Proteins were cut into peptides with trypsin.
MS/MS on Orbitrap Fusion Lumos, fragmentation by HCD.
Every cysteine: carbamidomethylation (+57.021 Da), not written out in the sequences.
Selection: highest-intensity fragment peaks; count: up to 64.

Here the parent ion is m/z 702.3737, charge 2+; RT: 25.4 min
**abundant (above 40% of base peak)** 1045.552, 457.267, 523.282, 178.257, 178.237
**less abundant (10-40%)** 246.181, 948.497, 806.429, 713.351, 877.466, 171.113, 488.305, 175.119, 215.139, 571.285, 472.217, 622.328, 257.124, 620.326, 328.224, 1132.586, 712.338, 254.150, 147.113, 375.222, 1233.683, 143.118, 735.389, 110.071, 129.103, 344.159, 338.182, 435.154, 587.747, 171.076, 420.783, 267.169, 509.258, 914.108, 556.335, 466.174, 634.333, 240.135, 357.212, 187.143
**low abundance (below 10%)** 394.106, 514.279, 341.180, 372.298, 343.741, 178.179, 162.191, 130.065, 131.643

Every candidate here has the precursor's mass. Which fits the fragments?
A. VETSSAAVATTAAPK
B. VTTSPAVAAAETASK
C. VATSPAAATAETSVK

Option: C; peptide: VATSPAAATAETSVK. The b and y ions that match come to 1 for A, 1 for B and 10 for C.

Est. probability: 99%
Peak identities: 147.113 -> y1 | 246.181 -> y2 | 735.389 -> y7 | 806.429 -> y8 | 877.466 -> y9 | 948.497 -> y10 | 1045.552 -> y11 | 523.282 -> y11++ | 1132.586 -> y12 | 171.113 -> b2 | 129.103 -> y1-H2O | 514.279 -> y11-H2O++ | 254.150 -> b3-H2O | 341.180 -> b4-H2O | 143.118 -> a2 | 240.135 -> int PAA